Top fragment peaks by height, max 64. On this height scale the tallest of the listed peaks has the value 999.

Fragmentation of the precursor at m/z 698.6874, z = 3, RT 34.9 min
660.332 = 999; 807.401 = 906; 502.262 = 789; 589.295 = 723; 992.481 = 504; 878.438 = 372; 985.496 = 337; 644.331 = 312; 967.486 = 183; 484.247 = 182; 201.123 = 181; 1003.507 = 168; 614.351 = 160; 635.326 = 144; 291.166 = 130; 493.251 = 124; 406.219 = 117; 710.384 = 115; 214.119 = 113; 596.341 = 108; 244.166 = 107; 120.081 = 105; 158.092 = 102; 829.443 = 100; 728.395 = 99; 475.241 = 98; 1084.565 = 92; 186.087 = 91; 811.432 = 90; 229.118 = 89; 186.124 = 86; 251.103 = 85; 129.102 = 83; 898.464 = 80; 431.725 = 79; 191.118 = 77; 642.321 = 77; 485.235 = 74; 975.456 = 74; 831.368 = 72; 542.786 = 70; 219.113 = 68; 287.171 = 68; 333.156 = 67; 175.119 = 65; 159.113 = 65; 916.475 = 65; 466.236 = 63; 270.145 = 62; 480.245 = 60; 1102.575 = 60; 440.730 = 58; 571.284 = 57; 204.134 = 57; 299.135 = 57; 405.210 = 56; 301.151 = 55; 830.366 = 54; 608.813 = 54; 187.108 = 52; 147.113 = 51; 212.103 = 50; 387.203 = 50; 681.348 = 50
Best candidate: EVTK[Carbamidomethyl]VNTSSVNAFASPNSGK - moderate, 70%
Observed mass: 2093.040 Da
Peak annotations:
ion	m/z
F immonium	120.08
y1-H2O	129.10
y1	147.11
internal-NA-CO	158.09
internal-NA	186.09
y2-H2O	186.12
y2-NH3	187.11
internal-AF-CO	191.12
a2	201.12
y2	204.13
internal-PN	212.10
internal-VN	214.12
internal-AF	219.11
b2	229.12
internal-TK[Carbamidomethyl]	287.17
y3	291.17
internal-SPN	299.14
internal-SVN	301.15
internal-NAF	333.16
y4-H2O	387.20
y4	405.21
b7-H2O^2	406.22
y5-H2O	484.25
y5-NH3	485.24
b9-H2O^2	493.25
y5	502.26
b10-H2O^2	542.79
y6-H2O	571.28
y6	589.30
b5-H2O	596.34
b11^2	608.81
b5	614.35
b12-H2O^2	635.33
y7-H2O	642.32
b12^2	644.33
y7	660.33
b6-H2O	710.38
b6	728.40
y8	807.40
b7-H2O	811.43
b7	829.44
y9	878.44
b8-H2O	898.46
b8	916.48
y10-NH3	975.46
b9-H2O	985.50
y10	992.48
b9	1003.51
b10-H2O	1084.57
b10	1102.58

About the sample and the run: The study covers Sulfurospirillum multivorans and Sulfurospirillum cavolei NBRC 109482. Sample details: material: cells; extract: crude extract, short SDS gel cleanup. Digestion enzyme: trypsin. Measured on Orbitrap Fusion (HCD).